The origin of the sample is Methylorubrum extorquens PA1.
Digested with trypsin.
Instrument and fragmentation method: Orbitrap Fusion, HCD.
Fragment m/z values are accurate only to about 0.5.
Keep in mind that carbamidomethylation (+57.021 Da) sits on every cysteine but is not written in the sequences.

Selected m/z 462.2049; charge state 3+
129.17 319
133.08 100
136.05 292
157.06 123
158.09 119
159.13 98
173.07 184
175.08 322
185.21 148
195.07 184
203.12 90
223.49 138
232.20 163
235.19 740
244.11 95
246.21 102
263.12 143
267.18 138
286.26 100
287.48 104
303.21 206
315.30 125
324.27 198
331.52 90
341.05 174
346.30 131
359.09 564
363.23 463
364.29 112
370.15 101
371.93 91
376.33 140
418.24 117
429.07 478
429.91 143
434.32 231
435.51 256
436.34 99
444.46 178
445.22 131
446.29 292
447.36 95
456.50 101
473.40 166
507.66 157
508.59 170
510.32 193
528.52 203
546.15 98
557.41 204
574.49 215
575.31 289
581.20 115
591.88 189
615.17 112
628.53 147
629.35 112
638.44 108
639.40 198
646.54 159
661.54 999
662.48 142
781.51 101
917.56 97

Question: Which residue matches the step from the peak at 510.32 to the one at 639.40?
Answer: The separation is 129.08, consistent with glutamate (E) at residue mass 129.04.

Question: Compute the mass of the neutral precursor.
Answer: It comes to 1383.593 Da, via (m/z − 1.00728) × 3.

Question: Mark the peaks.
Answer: 175.08 y1 | 232.20 y2 | 246.21 b4++ | 363.23 y3 or b3 | 456.50 p-H2O+++ | 510.32 y4 | 639.40 y5 | 781.51 y7

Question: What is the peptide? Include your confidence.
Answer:
* CSDKLAAEM[Oxidation]MGR | 0.85
* CSDKLAAEMM[Oxidation]GR | 0.05
Positional isomers that this scan does not fully resolve.

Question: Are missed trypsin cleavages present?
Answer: missed=1; after K4.